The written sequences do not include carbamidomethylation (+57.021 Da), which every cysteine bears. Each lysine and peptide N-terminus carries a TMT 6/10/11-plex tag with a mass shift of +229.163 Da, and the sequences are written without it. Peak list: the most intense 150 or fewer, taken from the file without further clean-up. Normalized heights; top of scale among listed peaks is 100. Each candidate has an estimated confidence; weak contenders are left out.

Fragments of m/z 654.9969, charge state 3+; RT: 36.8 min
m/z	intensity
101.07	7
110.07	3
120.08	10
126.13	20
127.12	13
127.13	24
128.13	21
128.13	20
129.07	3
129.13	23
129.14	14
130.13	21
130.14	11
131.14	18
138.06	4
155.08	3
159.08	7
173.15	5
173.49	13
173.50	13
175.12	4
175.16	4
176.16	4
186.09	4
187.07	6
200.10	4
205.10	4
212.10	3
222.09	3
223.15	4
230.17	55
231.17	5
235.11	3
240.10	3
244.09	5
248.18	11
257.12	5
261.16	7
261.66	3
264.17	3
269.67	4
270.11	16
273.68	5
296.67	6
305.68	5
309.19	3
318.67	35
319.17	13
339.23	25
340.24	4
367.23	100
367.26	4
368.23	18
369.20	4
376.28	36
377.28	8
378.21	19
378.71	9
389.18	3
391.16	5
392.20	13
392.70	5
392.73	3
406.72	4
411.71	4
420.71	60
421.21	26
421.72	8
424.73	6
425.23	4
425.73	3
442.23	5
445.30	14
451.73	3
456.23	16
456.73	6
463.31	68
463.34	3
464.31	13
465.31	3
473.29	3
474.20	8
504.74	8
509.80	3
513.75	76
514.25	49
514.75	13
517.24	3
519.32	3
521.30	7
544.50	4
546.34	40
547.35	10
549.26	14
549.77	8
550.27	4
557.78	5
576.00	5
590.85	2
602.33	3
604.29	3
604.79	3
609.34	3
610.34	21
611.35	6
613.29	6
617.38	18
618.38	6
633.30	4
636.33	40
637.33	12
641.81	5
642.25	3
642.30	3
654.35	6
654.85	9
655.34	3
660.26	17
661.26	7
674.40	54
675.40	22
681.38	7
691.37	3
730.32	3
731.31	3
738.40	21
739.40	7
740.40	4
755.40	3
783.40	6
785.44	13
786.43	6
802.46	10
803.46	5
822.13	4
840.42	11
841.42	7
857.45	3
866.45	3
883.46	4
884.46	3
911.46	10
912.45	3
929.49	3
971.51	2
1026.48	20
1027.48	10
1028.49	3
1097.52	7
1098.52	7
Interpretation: HPGDFGADAQGAM[Oxidation]SK (0.99)
PTMs: oxidation on M13; Molecular formula: C78[13C]8H133N21[15N]2O27S; Calculated monoisotopic mass: 1961.9671 Da; Mass error: +0.9 ppm; Intensity explained: 85%
Matched peaks: Q immonium 101.07; H immonium 110.07; F immonium 120.08; reporter ion 126.13; reporter ion 127.12; reporter ion 127.13; reporter ion 128.13; reporter ion 128.13; internal-GA 129.07; reporter ion 129.13; reporter ion 129.14; reporter ion 130.13; reporter ion 130.14; reporter ion 131.14; internal-PG 155.08; internal-AD-28 159.08; internal-QG 186.09; internal-AD 187.07; internal-AQ 200.10; internal-FG 205.10; y2-18^2+ 223.15; tag ion 230.17; tag ion isotope 231.17; internal-GAD 244.09; internal-AQG 257.12; b3^2+ 261.16; b3^2+ isotope 261.66; internal-PGD 270.11; y3-64^2+ 273.68; y3-18^2+ 296.67; y3^2+ 305.68; b4^2+ 318.67; b4^2+ isotope 319.17; a1 339.23; a1 isotope 340.24; b1 367.23; b1 isotope 368.23; y1 376.28; y1 isotope 377.28; internal-DFGA 391.16; b5^2+ 392.20; b5^2+ isotope 392.70; b6-18^2+ 411.71; b6^2+ 420.71; b6^2+ isotope 421.21; b6^2+ 2nd isotope 421.72; y6-18^2+ 424.73; y6-18^2+ isotope 425.23; y6-18^2+ 2nd isotope 425.73; y2-18 445.30; b7^2+ 456.23; b7^2+ isotope 456.73; y2 463.31; y2 isotope 464.31; y2 2nd isotope 465.31; internal-PGDFG 474.20; b8-18^2+ 504.74; b8^2+ 513.75; b8^2+ isotope 514.25; b8^2+ 2nd isotope 514.75; b3 521.30; y3-64 546.34; y3-64 isotope 547.35; b9^2+ 549.26; b9^2+ isotope 549.77; b9^2+ 2nd isotope 550.27; b10-18^2+ 604.29; b10-18^2+ isotope 604.79; y3 610.34; y3 isotope 611.35; b10^2+ 613.29; y4-64 617.38; y4-64 isotope 618.38; b11-17^2+ 633.30; b4 636.33; b4 isotope 637.33; b11^2+ 641.81; b11^2+ isotope 642.30; y5-64 674.40; y5-64 isotope 675.40; y4 681.38; y5 738.40; y5 isotope 739.40; y5 2nd isotope 740.40; a5 755.40; b5 783.40; y6-64 802.46; y6-64 isotope 803.46; b6 840.42; b6 isotope 841.42; y6 866.45; a7 883.46; a7 isotope 884.46; b7 911.46; b7 isotope 912.45; b8 1026.48; b8 isotope 1027.48; b8 2nd isotope 1028.49; b9 1097.52; b9 isotope 1098.52

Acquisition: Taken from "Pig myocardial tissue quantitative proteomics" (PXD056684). Sampled organism(s): Sus scrofa domesticus. Recorded for this sample: strain: Large White; material: myocardial tissue. Peptides were generated by digestion with trypsin. Instrument and fragmentation method: Orbitrap Fusion, HCD.